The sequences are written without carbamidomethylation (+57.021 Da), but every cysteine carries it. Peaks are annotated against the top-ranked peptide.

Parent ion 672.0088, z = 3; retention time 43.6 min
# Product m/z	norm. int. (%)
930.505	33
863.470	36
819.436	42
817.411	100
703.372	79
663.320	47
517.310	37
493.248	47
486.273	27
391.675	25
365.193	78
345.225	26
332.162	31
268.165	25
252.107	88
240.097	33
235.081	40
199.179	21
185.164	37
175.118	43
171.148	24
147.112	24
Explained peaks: 175.118: y1 +R, 345.225: y3 +IG, 517.310: y5 +AT, 703.372: y7 +GE, 817.411: y8 +N, 930.505: y9 +L, 252.107: b2 +NH, 365.193: b3 +I, 493.248: b4 +Q, 235.081: b2-NH3, 663.320: b6-H2O, 332.162: b6-H2O 2+
Suggested sequence: NHIQTSFQQLNGEATIGR
Estimated probability: 99%
Not ruled out: nothing close
Modifications: none | Chemical formula: C85H136N28O29 | Monoisotopic mass: 2013.0028 Da | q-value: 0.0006 | Species: Homo sapiens | Neutral mass: 2013.005 Da | Order not shown by the fragments: N1-H2, T5-Q9, G12-E13, A14-T15, I16-G17

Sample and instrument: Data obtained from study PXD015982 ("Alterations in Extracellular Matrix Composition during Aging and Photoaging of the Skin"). The sample originates from Homo sapiens. Experimental condition: material: skin, forearm (sun-exposed). The enzyme used for digestion was trypsin. MS/MS acquired on LTQ Orbitrap Velos.